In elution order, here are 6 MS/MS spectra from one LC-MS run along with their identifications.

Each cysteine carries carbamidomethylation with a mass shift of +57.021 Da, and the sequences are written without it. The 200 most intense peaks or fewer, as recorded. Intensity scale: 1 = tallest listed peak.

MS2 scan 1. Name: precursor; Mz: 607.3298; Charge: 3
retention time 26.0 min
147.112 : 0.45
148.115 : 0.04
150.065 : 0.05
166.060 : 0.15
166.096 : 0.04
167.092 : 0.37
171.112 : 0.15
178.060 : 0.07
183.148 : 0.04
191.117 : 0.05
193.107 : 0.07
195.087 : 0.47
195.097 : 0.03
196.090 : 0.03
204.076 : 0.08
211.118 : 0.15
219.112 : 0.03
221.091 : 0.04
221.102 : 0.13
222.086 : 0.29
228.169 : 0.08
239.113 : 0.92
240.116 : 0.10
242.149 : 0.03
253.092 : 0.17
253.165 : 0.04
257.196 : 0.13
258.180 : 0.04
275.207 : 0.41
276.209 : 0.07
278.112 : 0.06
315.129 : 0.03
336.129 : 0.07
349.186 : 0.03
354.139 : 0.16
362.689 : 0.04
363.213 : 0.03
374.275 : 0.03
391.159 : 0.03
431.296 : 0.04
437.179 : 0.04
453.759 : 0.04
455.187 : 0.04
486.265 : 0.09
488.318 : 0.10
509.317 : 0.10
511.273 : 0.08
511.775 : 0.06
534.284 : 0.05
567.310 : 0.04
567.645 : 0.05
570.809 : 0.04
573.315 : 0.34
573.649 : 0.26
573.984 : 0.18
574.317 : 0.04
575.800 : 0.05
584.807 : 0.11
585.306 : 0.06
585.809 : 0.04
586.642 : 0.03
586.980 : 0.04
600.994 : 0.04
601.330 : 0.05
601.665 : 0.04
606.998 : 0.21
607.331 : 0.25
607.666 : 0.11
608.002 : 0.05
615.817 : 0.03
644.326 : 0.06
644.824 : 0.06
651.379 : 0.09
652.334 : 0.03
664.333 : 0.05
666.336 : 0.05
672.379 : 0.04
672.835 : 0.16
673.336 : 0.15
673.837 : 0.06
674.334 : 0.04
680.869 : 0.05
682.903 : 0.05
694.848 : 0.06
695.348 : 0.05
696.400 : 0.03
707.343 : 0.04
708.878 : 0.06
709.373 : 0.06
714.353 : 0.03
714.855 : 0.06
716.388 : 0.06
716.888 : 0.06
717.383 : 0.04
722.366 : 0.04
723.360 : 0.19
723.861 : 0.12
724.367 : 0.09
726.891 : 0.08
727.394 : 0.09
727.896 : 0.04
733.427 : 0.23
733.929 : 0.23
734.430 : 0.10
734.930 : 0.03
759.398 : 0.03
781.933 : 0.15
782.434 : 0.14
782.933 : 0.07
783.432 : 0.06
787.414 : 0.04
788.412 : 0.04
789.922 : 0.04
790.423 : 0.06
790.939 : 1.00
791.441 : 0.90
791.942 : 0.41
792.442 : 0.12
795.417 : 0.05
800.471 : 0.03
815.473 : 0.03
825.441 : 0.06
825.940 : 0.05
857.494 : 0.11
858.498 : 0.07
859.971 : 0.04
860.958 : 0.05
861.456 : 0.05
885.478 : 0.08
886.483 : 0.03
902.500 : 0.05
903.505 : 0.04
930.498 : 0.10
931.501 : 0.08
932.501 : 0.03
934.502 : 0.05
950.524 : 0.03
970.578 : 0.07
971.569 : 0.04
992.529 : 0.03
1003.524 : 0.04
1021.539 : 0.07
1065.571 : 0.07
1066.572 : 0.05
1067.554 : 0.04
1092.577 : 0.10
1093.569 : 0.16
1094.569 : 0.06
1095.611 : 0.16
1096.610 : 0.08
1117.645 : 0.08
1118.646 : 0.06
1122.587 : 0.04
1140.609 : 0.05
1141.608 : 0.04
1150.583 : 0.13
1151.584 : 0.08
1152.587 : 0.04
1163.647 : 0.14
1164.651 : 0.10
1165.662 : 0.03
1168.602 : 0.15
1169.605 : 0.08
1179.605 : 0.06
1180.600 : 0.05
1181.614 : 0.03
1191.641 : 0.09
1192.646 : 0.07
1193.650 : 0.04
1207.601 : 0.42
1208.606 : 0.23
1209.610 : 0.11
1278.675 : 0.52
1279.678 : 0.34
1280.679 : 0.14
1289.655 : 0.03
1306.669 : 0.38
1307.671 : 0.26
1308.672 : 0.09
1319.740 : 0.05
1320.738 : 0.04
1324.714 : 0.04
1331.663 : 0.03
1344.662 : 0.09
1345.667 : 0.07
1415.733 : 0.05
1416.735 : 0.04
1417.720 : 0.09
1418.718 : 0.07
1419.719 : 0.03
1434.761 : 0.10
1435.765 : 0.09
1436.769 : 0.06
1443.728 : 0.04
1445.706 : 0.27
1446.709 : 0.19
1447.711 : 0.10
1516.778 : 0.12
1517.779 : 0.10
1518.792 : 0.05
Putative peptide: VAAFANEFIGKYPHKK
P(correct): 90%
Mods: none
Theoretical neutral mass: 1818.9781 Da
Backbone bonds with an ion: 13 of 15
Marked peaks: y1 (147.112), y1 isotope (148.115), b2 (171.112), b3 (242.149), y2-H2O (257.196), y2-NH3 (258.180), y2 (275.207), y2 isotope (276.209), y4 (509.317), precursor+++ (607.331), precursor+++ isotope (607.666), precursor+++ 2nd isotope (608.002), y5 (672.379), y11++ (680.869), y12++ (716.388), y12++ isotope (716.888), y12++ 2nd isotope (717.383), y13++ (789.922), y13++ isotope (790.423), y6 (800.471), y14++ (825.441), y14++ isotope (825.940), y7 (857.494), y7 isotope (858.498), y15++ (860.958), y15++ isotope (861.456), y8 (970.578), y9 (1117.645), y9 isotope (1118.646)

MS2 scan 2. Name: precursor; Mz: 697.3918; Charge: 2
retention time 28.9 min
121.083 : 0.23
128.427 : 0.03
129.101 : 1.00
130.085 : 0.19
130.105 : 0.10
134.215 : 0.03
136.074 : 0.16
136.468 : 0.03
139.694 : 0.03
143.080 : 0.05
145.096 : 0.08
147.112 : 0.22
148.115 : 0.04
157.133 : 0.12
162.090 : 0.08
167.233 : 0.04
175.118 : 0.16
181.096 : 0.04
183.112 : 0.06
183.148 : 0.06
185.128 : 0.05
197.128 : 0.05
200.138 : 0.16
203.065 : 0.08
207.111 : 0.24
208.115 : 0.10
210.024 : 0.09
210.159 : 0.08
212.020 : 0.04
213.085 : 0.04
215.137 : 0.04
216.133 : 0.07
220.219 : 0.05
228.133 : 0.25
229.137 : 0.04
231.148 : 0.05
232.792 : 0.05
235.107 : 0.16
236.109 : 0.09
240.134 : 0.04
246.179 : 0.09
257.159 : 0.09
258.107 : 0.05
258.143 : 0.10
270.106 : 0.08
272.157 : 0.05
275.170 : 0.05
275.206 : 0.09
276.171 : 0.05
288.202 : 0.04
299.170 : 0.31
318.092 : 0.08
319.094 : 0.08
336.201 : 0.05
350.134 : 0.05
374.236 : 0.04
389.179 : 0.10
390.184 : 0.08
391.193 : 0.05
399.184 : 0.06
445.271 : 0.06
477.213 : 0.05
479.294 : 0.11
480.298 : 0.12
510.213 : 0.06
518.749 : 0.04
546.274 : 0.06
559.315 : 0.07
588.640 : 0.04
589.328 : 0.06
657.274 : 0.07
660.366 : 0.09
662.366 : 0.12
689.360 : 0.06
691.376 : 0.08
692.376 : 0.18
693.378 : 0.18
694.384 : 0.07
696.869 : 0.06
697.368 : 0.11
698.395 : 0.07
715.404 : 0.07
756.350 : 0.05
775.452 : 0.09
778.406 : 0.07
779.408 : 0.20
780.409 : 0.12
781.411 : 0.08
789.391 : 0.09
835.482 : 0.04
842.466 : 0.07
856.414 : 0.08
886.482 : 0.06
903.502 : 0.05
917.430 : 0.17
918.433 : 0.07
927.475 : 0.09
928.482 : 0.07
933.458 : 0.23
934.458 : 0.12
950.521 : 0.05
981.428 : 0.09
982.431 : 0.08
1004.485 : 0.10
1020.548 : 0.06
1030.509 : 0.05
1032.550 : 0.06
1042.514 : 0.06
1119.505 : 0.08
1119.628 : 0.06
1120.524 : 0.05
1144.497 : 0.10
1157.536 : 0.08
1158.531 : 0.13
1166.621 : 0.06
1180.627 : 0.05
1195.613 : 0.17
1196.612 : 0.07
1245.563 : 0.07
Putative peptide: KVFLM(ox)VAGSAVQK
P(correct): 90%
Mods: oxidation on M5
Theoretical neutral mass: 1392.7799 Da
Backbone bonds with an ion: 7 of 12
Marked peaks: y1-H2O (129.101), y1-NH3 (130.085), y1-H2O isotope (130.105), y1 (147.112), y1 isotope (148.115), b2-H2O (210.159), y2-H2O (257.159), y2-NH3 (258.143), y2 (275.170), y3 (374.236), y4 (445.271), y6 (589.328), y7 (660.366), y9-CH4SO (842.466), b10 (1020.548), b11 (1119.628), y11 (1166.621)

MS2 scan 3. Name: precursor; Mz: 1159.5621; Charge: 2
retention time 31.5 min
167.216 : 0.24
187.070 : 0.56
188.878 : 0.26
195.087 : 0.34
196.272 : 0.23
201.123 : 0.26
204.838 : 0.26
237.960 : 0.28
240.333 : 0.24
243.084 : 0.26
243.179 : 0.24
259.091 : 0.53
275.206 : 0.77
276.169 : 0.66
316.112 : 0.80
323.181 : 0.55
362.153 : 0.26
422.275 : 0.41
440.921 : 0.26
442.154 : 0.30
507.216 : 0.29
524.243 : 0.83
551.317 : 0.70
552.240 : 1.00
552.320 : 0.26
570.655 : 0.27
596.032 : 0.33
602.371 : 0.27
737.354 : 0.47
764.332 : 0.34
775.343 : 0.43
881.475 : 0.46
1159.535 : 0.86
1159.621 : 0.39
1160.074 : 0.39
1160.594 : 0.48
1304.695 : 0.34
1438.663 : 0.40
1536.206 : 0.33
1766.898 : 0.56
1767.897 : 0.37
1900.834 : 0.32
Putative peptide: GEEVHGKDYYFISLEEFKK
P(correct): 90%
Mods: none
Theoretical neutral mass: 2317.1267 Da
Backbone bonds with an ion: 8 of 18
Marked peaks: b2 (187.070), y2 (275.206), b3 (316.112), internal HGK (323.181), y3 (422.275), a5 (524.243), y4 (551.317), b5 (552.240), y4 isotope (552.320), b7 (737.354), b12 (1438.663), y14 (1766.898), y14 isotope (1767.897)

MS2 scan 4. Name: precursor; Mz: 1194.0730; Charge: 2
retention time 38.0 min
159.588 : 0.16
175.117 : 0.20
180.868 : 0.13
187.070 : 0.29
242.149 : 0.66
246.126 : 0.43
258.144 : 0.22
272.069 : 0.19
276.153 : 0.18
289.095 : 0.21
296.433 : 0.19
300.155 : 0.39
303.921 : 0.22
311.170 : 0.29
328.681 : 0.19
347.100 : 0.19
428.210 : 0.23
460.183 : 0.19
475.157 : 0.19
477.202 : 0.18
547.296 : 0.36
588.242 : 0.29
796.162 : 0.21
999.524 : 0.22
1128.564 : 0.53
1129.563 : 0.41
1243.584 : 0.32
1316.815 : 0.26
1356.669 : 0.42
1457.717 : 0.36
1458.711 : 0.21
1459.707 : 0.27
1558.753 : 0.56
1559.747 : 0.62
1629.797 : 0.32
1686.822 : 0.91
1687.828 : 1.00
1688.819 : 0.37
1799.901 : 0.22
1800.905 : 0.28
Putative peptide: GEIQCIGATTLDEYRQYIEK
P(correct): 99%
Mods: only the fixed ones
Theoretical neutral mass: 2386.1475 Da
Backbone bonds with an ion: 13 of 19
Marked peaks: b2 (187.070), internal IQ (242.149), y2-H2O (258.144), y2 (276.153), internal QC (289.095), b3 (300.155), b4 (428.210), b5 (588.242), y7 (999.524), y8 (1128.564), y8 isotope (1129.563), y9 (1243.584), y10 (1356.669), y11 (1457.717), y11 isotope (1458.711), y11 2nd isotope (1459.707), y12 (1558.753), y12 isotope (1559.747), y13 (1629.797), y14 (1686.822), y14 isotope (1687.828), y14 2nd isotope (1688.819), y15 (1799.901), y15 isotope (1800.905)

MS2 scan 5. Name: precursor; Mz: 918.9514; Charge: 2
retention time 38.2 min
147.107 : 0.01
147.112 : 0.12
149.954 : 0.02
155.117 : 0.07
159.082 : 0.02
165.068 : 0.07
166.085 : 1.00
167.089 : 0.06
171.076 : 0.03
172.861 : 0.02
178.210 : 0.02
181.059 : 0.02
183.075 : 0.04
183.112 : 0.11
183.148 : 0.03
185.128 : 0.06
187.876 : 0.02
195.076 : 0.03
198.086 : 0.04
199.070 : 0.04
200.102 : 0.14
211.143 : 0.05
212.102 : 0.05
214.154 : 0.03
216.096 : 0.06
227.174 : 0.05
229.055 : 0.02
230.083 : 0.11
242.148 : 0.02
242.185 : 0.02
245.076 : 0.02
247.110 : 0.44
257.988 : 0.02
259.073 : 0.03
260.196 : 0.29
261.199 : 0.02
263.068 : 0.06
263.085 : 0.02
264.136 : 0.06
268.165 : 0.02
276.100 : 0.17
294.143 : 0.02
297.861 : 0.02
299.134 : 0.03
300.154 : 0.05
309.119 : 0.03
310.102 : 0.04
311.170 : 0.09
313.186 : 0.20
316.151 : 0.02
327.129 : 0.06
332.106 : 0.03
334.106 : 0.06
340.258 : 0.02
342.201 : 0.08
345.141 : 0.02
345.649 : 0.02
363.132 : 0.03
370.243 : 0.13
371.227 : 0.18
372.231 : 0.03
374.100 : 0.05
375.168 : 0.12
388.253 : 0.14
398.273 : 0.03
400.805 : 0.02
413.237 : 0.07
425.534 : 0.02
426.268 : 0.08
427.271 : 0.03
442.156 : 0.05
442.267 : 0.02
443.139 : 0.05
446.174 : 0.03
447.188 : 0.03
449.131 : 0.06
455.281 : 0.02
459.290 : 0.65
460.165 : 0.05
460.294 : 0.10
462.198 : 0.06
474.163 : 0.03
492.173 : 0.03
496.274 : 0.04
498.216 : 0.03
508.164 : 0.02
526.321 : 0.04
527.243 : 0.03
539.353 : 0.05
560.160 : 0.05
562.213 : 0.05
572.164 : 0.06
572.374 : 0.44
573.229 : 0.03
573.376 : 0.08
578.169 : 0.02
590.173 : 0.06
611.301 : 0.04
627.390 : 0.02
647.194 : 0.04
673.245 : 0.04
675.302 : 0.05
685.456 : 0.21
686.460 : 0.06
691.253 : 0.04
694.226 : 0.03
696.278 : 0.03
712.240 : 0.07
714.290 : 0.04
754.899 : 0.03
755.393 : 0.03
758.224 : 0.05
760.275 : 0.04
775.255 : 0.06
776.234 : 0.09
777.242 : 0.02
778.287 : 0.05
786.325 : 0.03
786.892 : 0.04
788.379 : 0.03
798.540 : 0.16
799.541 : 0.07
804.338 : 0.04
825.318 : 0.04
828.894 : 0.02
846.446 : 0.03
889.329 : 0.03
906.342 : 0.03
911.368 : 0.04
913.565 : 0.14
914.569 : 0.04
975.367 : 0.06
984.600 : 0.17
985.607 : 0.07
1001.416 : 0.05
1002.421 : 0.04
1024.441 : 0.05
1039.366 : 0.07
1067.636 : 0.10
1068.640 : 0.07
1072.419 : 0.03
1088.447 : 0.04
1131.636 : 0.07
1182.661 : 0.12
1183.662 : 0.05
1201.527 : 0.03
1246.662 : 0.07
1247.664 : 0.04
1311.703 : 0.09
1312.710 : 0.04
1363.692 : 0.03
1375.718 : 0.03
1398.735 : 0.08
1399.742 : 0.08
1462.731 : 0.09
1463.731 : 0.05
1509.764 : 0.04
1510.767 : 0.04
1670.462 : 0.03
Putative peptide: VM(ox)QSEDM(ox)ADLIIAQLK
P(correct): 99%
Mods: oxidation on M2 and oxidation on M7
Theoretical neutral mass: 1835.9009 Da
Backbone bonds with an ion: 14 of 15
Marked peaks: y1 (147.112), b2-CH4SO (183.112), y2-H2O (242.185), b2 (247.110), y2 (260.196), y2 isotope (261.199), internal ADL (300.154), b3-CH4SO (311.170), internal IAQ (313.186), internal QSE-H2O (327.129), internal SED (332.106), internal DM(ox)A (334.106), internal LII (340.258), internal DLI (342.201), internal QSE (345.141), internal M(ox)QS (363.132), y3-H2O (370.243), y3-NH3 (371.227), y3-NH3 isotope (372.231), b3 (375.168), y3 (388.253), internal ADLI (413.237), internal IIAQ (426.268), internal IIAQ isotope (427.271), y4-NH3 (442.267), internal M(ox)ADL (447.188), internal DM(ox)AD (449.131), internal DLII (455.281), y4 (459.290), internal QSED (460.165), y4 isotope (460.294), b4 (462.198), internal M(ox)QSE (492.173), b5-CH4SO (527.243), y5 (572.374), b5-H2O (573.229), y5 isotope (573.376), y6 (685.456), y6 isotope (686.460), y14-H2O++ (786.892), y7 (798.540), y7 isotope (799.541), y8 (913.565), y8 isotope (914.569), b9-CH4SO (975.367), y9 (984.600), y9 isotope (985.607), b9 (1039.366), y10-CH4SO (1067.636), y10-CH4SO isotope (1068.640), b10-CH4SO (1088.447), y10 (1131.636), y11-CH4SO (1182.661), y11-CH4SO isotope (1183.662), b11-CH4SO (1201.527), y11 (1246.662), y11 isotope (1247.664), y12-CH4SO (1311.703), y12-CH4SO isotope (1312.710), y13-CH4SO (1398.735), y13-CH4SO isotope (1399.742), y13 (1462.731), y13 isotope (1463.731)

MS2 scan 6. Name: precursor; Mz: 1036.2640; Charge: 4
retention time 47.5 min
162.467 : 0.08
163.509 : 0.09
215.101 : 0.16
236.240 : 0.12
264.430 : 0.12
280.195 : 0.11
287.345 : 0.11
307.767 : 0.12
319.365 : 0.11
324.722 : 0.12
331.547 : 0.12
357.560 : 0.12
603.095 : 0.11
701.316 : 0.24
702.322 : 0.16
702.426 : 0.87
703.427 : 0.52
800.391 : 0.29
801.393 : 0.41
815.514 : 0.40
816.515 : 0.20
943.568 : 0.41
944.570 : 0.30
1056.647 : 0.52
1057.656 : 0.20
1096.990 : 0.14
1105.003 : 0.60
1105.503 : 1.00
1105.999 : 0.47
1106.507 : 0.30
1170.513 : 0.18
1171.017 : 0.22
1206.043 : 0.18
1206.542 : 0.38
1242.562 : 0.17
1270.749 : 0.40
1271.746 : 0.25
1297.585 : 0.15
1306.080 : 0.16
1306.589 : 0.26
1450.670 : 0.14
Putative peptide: VSETFHVPTVTDIHTNEDADMAAQYVDVLQIPAFLVR
P(correct): 90%
Mods: none
Theoretical neutral mass: 4141.0466 Da
Backbone bonds with an ion: 10 of 36
Marked peaks: internal VD (215.101), b6 (701.316), b6 isotope (702.322), y6 (702.426), y6 isotope (703.427), b7 (800.391), y7 (815.514), y7 isotope (816.515), y8 (943.568), y8 isotope (944.570), y9 (1056.647), y9 isotope (1057.656), b20++ (1105.003), b20++ isotope (1105.503), b20++ 2nd isotope (1105.999), b20++ 3rd isotope (1106.507), b21++ (1170.513), b21++ isotope (1171.017), b22++ (1206.043), b22++ isotope (1206.542), y11 (1270.749), y11 isotope (1271.746)

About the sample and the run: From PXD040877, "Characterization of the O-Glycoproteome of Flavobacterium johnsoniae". Taxonomy: Flavobacterium johnsoniae UW101. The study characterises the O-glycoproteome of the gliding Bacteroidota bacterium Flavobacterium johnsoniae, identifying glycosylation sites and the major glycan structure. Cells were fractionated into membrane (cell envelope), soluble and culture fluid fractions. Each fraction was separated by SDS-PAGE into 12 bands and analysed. Recorded for this sample: strain: UW101; material: soluble fraction; extract: SDS-PAGE gel bands, trypsin digest. Digestion was done with trypsin. The measurements were made on Orbitrap Fusion Lumos.